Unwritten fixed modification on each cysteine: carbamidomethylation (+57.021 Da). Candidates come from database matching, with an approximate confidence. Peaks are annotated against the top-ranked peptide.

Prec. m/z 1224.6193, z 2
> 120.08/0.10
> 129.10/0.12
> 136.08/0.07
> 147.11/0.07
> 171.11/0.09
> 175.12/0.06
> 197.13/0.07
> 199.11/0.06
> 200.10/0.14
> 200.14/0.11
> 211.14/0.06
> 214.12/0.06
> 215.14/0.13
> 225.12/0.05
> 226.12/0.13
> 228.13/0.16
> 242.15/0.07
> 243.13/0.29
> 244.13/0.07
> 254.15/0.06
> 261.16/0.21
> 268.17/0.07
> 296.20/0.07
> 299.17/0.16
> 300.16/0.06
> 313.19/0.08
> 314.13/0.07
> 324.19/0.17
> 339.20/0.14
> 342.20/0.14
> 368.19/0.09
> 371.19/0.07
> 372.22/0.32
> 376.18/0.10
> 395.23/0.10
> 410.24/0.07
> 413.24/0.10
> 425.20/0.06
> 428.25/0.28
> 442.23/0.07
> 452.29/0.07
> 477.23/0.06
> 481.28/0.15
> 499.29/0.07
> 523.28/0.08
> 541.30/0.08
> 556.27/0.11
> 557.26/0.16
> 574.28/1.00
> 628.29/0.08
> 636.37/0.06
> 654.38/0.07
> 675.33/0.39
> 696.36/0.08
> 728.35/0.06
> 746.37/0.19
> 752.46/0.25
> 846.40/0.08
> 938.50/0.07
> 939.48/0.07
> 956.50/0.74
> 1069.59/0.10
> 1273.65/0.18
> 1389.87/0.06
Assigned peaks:
ion	m/z
y1-H2O	129.10
immonium Y	136.08
y1	147.11
VA internal	171.11
TP internal	199.11
AQ internal	200.10
LP internal	211.14
a2	215.14
b2-H2O	225.12
QL internal	242.15
b2	243.13
y2-NH3	244.13
y2	261.16
VAQ internal	299.17
TPT internal	300.16
AQL internal	313.19
PTD internal	314.13
b3-H2O	324.19
QLP internal	339.20
b3	342.20
QLE internal	371.19
y3	376.18
b4-H2O	395.23
b4	413.24
AQLE internal	442.23
QLPL internal	452.29
y4	477.23
b5-H2O	523.28
b5	541.30
y5-H2O	556.27
y5-NH3	557.26
y5	574.28
b6-H2O	636.37
b6	654.38
y6	675.33
y7-H2O	728.35
y7	746.37
y9-H2O	938.50
y9-NH3	939.48
y9	956.50
y10	1069.59
Top hit: ELVAQLEAM[Oxidation]YSQLPLATPTDNK (0.99)
Modified residues: oxidation on M9
Formula: C107H174N26O37S
Error: -0.5 ppm
Cleavages seen: 14 of 21
Protein match: Probable cytosolic Fe-S cluster assembly factor GL21135 (LOC118266622, A0A2H1WWT0)
Protein's organism: Spodoptera frugiperda
Precursor neutral mass: 2447.224 Da
Stretches of unproven order: E1-L2, E7-Q12, P14-L15

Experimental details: The study covers Spodoptera frugiperda and Trichoplusia ni. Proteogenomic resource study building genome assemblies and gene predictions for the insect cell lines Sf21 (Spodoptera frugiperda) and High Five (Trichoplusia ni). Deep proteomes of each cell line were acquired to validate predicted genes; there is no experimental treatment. Recorded for this sample: strain: Sf21; material: cells; extract: tryptic peptides, high pH reversed-phase prefractionated; method: MaxQuant Andromeda peak list, HCD FTMS. Digestion protease: trypsin. Charge deconvolution was applied to those fragments whose charge was readable.